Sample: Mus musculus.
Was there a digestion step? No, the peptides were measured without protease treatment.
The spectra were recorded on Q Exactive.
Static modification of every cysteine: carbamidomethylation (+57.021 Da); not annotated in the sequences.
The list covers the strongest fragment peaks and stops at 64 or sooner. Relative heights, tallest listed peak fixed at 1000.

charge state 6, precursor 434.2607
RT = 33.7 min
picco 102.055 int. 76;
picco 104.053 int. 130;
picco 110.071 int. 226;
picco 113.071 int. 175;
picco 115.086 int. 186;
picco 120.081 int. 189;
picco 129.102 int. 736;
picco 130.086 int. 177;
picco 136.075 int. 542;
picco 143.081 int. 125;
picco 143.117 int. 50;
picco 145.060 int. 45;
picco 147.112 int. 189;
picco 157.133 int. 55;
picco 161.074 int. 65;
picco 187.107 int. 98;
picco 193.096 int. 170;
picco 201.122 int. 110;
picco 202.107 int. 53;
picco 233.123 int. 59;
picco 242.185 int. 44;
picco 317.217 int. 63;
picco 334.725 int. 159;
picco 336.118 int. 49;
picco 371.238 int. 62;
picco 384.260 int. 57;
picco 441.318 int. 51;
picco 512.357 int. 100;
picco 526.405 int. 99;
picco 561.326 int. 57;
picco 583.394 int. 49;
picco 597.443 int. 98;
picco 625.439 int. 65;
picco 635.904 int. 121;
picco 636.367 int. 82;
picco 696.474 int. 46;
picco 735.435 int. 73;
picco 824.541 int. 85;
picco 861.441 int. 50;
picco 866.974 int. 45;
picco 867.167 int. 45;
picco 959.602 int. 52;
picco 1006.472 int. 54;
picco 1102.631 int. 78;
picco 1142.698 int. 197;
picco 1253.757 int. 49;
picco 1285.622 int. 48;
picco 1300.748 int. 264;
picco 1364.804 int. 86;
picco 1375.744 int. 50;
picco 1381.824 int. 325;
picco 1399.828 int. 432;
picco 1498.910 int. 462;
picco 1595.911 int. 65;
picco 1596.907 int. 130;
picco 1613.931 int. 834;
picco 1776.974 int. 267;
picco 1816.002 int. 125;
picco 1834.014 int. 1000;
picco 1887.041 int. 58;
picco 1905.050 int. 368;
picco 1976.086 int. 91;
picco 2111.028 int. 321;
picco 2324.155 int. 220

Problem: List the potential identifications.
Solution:
1. LKKALAAAGYDVEKNNSRIKLGLK: almost certain

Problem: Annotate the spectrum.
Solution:
1834.014  y16
1613.931  y14
129.102  y1-H2O
136.075  immonium Y
1498.910  y13
1399.828  y12
1905.050  y17
1381.824  y12-H2O
1776.974  y15
1142.698  y10
147.112  y1
115.086  int. AA-CO
130.086  y1-NH3
1596.907  y14-NH3
1816.002  y16-H2O
143.081  int. AA
635.904  y11 2+
597.443  a6
1976.086  y18
824.541  b9
1102.631  b11
102.055  immonium E
625.439  b6
1595.911  y14-H2O
317.217  y3
1887.041  y17-H2O
384.260  b8 2+
441.318  b4
1253.757  y11-NH3
336.118  int. GYD
696.474  b7
242.185  b2

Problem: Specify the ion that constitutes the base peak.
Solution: Assignment for m/z 1834.014: y16, i.e. the last 16 residues (GYDVEKNNSRIKLGLK), charge 1+.

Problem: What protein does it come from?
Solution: Histone H1.2 (H1-2, P15864), residues 62 to 85; it is shared, with other genes numbering 2.

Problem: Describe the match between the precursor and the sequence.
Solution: m/z (calc) = 434.2602; error = +1.2 ppm.

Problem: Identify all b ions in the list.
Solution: b2, b4, b6, b7, b8, b9 and b11.